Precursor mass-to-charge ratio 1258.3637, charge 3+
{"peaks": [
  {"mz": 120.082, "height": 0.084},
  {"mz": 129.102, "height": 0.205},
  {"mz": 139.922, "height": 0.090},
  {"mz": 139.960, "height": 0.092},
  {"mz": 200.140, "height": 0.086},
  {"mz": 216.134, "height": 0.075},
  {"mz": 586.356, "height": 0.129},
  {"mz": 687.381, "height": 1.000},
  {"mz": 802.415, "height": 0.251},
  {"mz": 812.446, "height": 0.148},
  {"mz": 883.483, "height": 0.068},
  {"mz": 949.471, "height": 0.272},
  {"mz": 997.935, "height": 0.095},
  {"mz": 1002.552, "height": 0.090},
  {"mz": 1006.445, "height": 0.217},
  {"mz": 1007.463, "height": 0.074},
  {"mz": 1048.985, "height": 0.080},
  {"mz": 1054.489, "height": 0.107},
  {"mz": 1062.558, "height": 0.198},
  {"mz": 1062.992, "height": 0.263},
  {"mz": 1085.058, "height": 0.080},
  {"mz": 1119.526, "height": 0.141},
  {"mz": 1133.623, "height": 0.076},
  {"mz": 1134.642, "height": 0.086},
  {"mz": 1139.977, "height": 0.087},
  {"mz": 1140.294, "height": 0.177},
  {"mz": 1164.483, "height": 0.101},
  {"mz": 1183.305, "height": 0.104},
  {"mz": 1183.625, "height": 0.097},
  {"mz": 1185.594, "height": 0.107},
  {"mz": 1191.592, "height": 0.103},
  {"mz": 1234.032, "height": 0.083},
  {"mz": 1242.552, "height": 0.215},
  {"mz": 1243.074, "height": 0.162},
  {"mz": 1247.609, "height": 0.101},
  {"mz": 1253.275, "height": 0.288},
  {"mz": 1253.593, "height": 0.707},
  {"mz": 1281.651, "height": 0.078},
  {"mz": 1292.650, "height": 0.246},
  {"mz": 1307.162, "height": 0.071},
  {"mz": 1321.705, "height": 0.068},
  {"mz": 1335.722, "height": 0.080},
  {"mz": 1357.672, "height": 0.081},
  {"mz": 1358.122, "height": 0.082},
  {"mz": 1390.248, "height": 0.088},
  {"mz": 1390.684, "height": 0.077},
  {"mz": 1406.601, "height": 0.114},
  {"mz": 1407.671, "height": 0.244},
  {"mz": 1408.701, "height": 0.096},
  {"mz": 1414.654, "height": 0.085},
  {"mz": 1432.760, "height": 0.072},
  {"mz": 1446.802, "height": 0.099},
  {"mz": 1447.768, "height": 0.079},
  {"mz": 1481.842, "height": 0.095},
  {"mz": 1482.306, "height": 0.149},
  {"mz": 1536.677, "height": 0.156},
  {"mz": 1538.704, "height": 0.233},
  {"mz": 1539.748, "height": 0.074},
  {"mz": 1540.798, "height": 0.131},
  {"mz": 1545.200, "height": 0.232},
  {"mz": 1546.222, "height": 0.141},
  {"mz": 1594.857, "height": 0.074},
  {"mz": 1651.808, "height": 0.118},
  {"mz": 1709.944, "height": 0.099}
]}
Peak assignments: y5 = 586.356, y7 +PE = 812.446, y8 +A = 883.483, y10 +HL = 1133.623, b12 = 1447.768, y1-H2O = 129.102, y27-H2O²⁺ = 1594.857, imm F = 120.082
Suggested sequence: VKEPLKSEFELFKEGQILFTYLHLAPEPQLTK (0.60)

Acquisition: Species in the dataset: Nitratidesulfovibrio vulgaris str. Hildenborough and Methanococcus maripaludis S2. Sample details: treatment: monoculture; material: whole cells; medium: CCMA medium, anaerobic, 37 °C; time: stationary phase. The proteins underwent trypsin digestion. Fragmentation: HCD; instrument: Orbitrap Exploris 480.